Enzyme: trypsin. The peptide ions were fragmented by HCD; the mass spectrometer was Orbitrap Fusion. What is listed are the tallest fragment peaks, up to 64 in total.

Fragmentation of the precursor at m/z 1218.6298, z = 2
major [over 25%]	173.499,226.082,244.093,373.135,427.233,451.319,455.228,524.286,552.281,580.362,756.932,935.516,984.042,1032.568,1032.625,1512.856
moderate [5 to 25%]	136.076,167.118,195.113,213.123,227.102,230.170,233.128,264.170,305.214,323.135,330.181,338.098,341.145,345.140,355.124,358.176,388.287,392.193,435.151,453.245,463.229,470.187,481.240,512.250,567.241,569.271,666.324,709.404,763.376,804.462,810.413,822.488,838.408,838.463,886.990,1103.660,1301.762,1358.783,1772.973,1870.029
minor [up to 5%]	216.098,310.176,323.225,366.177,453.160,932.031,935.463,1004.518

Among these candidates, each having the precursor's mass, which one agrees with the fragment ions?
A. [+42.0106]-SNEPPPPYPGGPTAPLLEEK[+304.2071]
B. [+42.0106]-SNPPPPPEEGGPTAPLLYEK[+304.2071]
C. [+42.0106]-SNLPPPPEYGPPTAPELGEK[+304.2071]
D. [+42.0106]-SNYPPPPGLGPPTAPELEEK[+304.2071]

A ([+42.0106]-SNEPPPPYPGGPTAPLLEEK[+304.2071]). Matched b and y ions by option: 21 for A, 4 for B, 3 for C and 5 for D.

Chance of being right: 99%
Labelled peaks: 451.32 -> y1+ | 580.36 -> y2+ | 709.40 -> y3+ | 822.49 -> y4+ | 1032.63 -> y6+ | 1103.66 -> y7+ | 1301.76 -> y9+ | 1358.78 -> y10+ | 1512.86 -> y12+ | 756.93 -> y12++ | 838.46 -> y13++ | 1772.97 -> y14+ | 886.99 -> y14++ | 1870.03 -> y15+ | 935.52 -> y15++ | 984.04 -> y16++ | 1032.57 -> y17++ | 244.09 -> b2+ | 373.14 -> b3+ | 470.19 -> b4+ | 567.24 -> b5+ | 226.08 -> b2-H2O+ | 355.12 -> b3-H2O+ | 453.16 -> b4-NH3+ | 216.10 -> a2+ | 345.14 -> a3+ | 167.12 -> int PP-CO | 195.11 -> int PP | 227.10 -> int EP | 323.14 -> int NEP-H2O | 341.15 -> int NEP | 358.18 -> int PPY | 455.23 -> int PPPY | 481.24 -> int PGGPTA | 512.25 -> int PPYPG | 552.28 -> int PPPPY | 569.27 -> int PPYPGG | 136.08 -> Imm-Y | 305.21 -> whole tag